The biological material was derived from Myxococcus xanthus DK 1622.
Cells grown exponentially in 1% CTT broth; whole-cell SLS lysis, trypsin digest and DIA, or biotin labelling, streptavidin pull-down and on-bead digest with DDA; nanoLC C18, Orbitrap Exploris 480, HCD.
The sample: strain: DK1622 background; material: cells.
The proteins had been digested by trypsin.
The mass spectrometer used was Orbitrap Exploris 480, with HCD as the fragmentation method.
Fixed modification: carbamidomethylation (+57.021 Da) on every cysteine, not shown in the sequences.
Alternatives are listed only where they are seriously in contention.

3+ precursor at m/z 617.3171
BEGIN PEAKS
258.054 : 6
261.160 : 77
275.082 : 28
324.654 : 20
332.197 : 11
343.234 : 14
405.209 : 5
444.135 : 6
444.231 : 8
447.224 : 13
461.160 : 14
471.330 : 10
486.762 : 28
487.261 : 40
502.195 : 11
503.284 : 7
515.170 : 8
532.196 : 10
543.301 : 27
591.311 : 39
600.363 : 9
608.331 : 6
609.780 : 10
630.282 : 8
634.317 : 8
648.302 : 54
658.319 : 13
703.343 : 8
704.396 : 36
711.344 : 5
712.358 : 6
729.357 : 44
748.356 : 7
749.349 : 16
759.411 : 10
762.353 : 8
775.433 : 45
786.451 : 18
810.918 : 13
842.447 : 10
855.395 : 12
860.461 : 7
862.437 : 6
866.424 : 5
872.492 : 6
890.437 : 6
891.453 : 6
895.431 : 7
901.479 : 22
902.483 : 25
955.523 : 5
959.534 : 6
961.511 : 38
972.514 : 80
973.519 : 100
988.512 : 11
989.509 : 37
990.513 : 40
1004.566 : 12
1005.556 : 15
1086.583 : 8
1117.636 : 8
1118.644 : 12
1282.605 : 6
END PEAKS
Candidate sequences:
1) TGAPLKSGFELTPGMSEK (confidence 90%)
Chemical formula: C81H132N20O27S; Theoretical neutral mass: 1848.9292 Da; Mass error: +0.2 ppm; Matched intensity: 11%; Cleavages seen: 5 of 17; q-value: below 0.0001; Protein: Fused isobutyryl-CoA mutase (icmF, Q1DA41); Protein positions: 412-429; Order taken from the database: T1-A3, P4-K6, S7-E10, P13-K18
Marked peaks:
324.654  y6(2+)
648.302  y6
749.349  y7
810.918  y15(2+)
842.447  b9-17
862.437  y8
988.512  b10
1282.605  y12
Probably mixed in: CNWAISVTER (2+, m/z 618.30): b2 275.082, y3 405.209, b3 461.160, b4 532.196, y5 591.311, y6 704.396, y7 775.433, y8 961.511